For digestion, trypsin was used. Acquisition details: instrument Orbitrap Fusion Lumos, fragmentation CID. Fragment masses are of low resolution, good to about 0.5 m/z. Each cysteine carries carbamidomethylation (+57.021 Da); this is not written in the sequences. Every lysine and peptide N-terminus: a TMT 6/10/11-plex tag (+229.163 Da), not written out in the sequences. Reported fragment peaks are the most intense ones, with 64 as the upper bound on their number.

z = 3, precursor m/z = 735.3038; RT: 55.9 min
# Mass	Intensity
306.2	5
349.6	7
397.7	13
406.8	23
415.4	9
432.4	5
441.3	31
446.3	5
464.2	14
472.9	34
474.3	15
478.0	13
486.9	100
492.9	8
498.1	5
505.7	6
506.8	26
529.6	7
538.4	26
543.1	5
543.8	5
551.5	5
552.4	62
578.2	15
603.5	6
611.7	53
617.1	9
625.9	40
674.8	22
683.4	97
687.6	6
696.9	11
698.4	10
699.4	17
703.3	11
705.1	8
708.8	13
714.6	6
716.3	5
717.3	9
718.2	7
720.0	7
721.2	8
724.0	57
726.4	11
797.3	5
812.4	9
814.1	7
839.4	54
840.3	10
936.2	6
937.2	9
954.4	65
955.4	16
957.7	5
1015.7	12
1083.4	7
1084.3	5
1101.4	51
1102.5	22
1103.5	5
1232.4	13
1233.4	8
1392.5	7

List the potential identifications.
PFHSNCMFDTCNCER
Est. probability: 99%
Runners-up: -

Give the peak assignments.
b3++ 306.2
b5++ 406.8
y3 464.2
b2 474.3
b6++ 486.9
y8++ 551.5
b7++ 552.4
y4 578.2
y9++ or b8-H2O++ 617.1
b8++ 625.9
b9-NH3++ or b9-H2O++ 674.8
b9++ 683.4
y10++ 696.9
b4 698.4
y5-NH3 721.2
y12++ 797.3
b5 812.4
b11++ 814.1
y6 839.4
y6 M+1 840.3
y7 954.4
b14++ 1015.7
y8-H2O 1083.4
y8-H2O M+1 1084.3
y8 1101.4
y8 M+1 1102.5
y9 1232.4
y9 M+1 1233.4
y10 1392.5

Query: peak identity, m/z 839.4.
At m/z 839.4: y6, corresponding to the last 6 residues (TCNCER), charge 1+.

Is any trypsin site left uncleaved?
Count: 0.

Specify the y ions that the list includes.
y3, y4, y6, y7, y8, y9, y10 and y12.